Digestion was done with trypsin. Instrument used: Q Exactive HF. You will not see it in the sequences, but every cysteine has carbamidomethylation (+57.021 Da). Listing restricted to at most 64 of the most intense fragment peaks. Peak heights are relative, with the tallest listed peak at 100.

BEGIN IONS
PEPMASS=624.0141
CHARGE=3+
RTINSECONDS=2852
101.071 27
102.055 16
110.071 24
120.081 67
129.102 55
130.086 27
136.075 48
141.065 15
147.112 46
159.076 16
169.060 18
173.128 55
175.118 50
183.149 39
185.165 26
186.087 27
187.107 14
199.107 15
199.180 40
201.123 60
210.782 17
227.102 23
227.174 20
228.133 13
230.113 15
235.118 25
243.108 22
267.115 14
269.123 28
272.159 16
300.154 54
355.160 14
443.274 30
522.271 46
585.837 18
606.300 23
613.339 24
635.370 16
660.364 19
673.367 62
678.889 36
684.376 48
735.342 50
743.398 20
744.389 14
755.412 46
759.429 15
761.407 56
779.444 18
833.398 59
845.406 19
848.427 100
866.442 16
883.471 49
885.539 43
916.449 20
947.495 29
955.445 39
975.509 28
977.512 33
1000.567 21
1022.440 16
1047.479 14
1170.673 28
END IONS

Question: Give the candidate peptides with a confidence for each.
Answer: ANGATVSVGIDPSKVEVVK, 0.99

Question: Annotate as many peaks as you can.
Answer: 102.06 (immonium E); 129.10 (y1-H2O); 130.09 (y1-NH3); 147.11 (y1); 169.06 (b2-NH3); 173.13 (y3++); 186.09 (b2); 243.11 (b3); 443.27 (y8++); 585.84 (y11++); 635.37 (y12++); 678.89 (y13++); 885.54 (y8); 1000.57 (y9); 1170.67 (y11)

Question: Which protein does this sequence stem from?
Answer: 60S ribosomal protein L26-like (LOC116287113, A0A6P8H2F9, Actinia tenebrosa), residues 90 to 108.

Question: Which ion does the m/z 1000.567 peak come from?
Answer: m/z 1000.567, ion y9, the last 9 residues (DPSKVEVVK), charge 1+.

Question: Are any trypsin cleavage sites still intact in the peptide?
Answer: The count is 1, after K14.

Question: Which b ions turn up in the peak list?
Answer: b2 and b3.